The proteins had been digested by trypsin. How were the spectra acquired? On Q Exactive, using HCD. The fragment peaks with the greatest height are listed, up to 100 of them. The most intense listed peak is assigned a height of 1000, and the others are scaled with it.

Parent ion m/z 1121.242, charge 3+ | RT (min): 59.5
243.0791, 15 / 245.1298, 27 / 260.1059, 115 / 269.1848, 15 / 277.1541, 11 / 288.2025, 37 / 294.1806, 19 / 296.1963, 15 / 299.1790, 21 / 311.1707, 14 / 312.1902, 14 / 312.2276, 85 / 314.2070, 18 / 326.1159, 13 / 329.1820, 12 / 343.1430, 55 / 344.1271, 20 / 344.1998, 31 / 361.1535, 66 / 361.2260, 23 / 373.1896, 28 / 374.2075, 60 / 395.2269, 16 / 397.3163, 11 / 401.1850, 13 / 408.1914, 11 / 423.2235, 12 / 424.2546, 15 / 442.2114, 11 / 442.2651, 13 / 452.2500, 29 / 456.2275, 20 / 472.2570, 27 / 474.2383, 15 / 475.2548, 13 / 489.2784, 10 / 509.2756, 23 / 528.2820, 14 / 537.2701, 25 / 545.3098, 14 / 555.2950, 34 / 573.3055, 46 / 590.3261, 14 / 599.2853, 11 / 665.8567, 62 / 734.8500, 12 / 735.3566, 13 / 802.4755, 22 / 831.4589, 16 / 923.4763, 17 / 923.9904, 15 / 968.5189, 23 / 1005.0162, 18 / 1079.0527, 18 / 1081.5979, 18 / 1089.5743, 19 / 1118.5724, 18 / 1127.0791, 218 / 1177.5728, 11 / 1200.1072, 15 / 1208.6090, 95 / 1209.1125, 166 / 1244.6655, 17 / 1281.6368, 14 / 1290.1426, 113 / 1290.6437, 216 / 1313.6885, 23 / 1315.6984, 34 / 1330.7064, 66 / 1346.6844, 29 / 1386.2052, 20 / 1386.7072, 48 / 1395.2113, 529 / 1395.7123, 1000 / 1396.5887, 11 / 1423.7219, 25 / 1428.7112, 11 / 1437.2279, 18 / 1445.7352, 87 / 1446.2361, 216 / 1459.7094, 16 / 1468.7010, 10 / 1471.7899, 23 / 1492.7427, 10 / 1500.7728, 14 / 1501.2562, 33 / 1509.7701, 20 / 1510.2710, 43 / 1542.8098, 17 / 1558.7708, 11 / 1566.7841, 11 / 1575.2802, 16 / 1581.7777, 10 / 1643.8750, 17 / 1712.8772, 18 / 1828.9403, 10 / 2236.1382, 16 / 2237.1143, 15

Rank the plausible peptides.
{"VLMQTPIYYPFYSSILDNERELVTNSLR": 0.99}

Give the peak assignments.
1395.7123 -> y23 2+ isotope; 1395.2113 -> y23 2+; 1127.0791 -> y19 2+; 1290.6437 -> y21 2+ isotope; 1209.1125 -> y20 2+ isotope; 1290.1426 -> y21 2+; 1208.6090 -> y20 2+; 1445.7352 -> y12; 361.1535 -> internal MQT; 1330.7064 -> y11; 665.8567 -> y11 2+; 374.2075 -> internal PIY; 343.1430 -> internal MQT-H2O; 1386.7072 -> b23 2+; 573.3055 -> b5; 1510.2710 -> y25 2+ isotope; 288.2025 -> y2; 555.2950 -> b5-H2O; 1501.2562 -> y25-NH3 2+; 344.1998 -> b3; 1346.6844 -> y22 2+; 373.1896 -> internal LMQ; 472.2570 -> b4; 537.2701 -> internal PIYY; 1313.6885 -> y11-NH3; 802.4755 -> y7; 1386.2052 -> y23-H2O 2+; 1509.7701 -> y25 2+; 294.1806 -> internal TPI-H2O; 1437.2279 -> b24 2+; 1118.5724 -> y19-NH3 2+; 1005.0162 -> y17 2+; 314.2070 -> internal SIL; 1575.2802 -> y26 2+; 2236.1382 -> y19-NH3; 474.2383 -> internal LMQT; 1200.1072 -> y20-NH3 2+; 296.1963 -> internal SIL-H2O; 1281.6368 -> y21-NH3 2+; 545.3098 -> a5; 590.3261 -> y5; 312.1902 -> internal TPI; 475.2548 -> internal TPIY; 408.1914 -> internal YPF; 1428.7112 -> y12-NH3; 1828.9403 -> y16-NH3; 489.2784 -> y4

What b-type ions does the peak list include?
b3, b4, b5, b23 and b24.